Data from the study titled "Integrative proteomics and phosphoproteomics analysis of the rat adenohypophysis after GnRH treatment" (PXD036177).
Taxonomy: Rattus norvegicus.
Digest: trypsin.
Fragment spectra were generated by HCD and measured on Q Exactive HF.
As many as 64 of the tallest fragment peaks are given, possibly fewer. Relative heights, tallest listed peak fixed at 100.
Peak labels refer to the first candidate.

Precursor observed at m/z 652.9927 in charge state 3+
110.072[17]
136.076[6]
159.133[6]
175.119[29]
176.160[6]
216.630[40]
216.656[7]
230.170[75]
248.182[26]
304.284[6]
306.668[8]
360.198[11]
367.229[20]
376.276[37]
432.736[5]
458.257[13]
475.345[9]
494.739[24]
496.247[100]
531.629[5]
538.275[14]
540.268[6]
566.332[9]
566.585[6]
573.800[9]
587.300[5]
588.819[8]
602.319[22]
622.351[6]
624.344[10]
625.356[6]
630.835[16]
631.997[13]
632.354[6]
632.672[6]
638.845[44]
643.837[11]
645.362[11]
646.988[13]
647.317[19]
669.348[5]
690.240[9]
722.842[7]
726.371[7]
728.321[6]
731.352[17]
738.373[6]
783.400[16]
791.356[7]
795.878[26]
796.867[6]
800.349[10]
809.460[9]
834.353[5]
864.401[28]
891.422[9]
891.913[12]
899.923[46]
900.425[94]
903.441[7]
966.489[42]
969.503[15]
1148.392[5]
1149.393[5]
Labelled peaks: 376.276 = y1 | 475.345 = y2 | 969.503 = y7 | 731.352 = y11++ | 795.878 = y12++ | 367.229 = b1 | 738.373 = b4 | 494.739 = b6++ | 791.356 = b12++ | 722.842 = y11-NH3++ | 646.988 = parent-H2O+++ | 647.317 = parent-NH3+++ | 110.072 = Imm-H | 136.076 = Imm-Y | 230.170 = cleaved tag
Best match: (tmt)-HEQNIDC(cam)GGGYVK(tmt), carrying a sodium ion in place of a proton (+21.982 Da) at an undetermined site - strong, 90%
Protein's organism: Rattus norvegicus